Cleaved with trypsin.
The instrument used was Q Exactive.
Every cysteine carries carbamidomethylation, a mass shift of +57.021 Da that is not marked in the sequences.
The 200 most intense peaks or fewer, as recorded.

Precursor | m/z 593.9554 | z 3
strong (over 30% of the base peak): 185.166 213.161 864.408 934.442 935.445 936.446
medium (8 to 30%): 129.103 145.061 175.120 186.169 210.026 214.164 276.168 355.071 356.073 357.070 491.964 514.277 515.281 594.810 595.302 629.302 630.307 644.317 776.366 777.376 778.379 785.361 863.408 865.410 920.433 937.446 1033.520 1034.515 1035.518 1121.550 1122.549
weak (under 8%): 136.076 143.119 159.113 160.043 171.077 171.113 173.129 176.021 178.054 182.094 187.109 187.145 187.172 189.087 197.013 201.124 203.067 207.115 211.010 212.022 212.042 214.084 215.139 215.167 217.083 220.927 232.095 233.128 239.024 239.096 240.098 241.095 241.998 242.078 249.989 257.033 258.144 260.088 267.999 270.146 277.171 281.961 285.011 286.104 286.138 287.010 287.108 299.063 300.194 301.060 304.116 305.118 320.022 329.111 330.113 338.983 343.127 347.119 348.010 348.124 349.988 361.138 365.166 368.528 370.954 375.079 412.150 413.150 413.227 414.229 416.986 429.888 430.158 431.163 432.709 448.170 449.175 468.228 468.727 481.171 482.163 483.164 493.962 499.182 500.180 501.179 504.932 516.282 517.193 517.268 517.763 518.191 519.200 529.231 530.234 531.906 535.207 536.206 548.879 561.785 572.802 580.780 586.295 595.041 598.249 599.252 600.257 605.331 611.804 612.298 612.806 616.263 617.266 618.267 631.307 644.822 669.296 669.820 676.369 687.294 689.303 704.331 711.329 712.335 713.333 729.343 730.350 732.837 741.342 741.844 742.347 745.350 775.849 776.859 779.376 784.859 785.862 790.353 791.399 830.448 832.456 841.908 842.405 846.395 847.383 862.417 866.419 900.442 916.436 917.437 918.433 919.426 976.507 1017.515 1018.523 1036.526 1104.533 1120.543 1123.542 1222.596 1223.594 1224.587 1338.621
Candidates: {"VLSGSDTSVASFDTHTR": "secure, 99%"}
Modifications: none
Theoretical neutral mass: 1778.8435 Da
Order taken from the database: V1-L2, S5-T7
Matched peaks: 175.120 = y1 | 185.166 = a2 | 186.169 = a2 isotope | 187.172 = a2 2nd isotope | 207.115 = y3(2+) | 213.161 = b2 | 214.084 = int(SGS-H2O) | 214.164 = b2 isotope | 215.167 = b2 2nd isotope | 232.095 = int(SGS) | 242.078 = int(GSD-H2O) | 258.144 = int(LSG) | 260.088 = int(GSD) | 276.168 = y2 | 277.171 = y2 isotope | 286.104 = int(SDT-H2O) | 287.108 = int(SDT-H2O) isotope | 300.194 = b3 | 304.116 = int(SDT) | 305.118 = int(SDT) isotope | 347.119 = int(SGSD) | 348.124 = int(SGSD) isotope | 361.138 = int(GSDT) | 413.227 = y3 | 414.229 = y3 isotope | 514.277 = y4 | 629.302 = y5 | 712.335 = y13(2+) | 729.343 = b8-H2O | 775.849 = y15-NH3(2+) | 776.366 = y6 | 777.376 = y6 isotope | 778.379 = y6 2nd isotope | 779.376 = y6 3rd isotope | 863.408 = y7 | 916.436 = y8-H2O | 934.442 = y8 | 1033.520 = y9 | 1120.543 = y10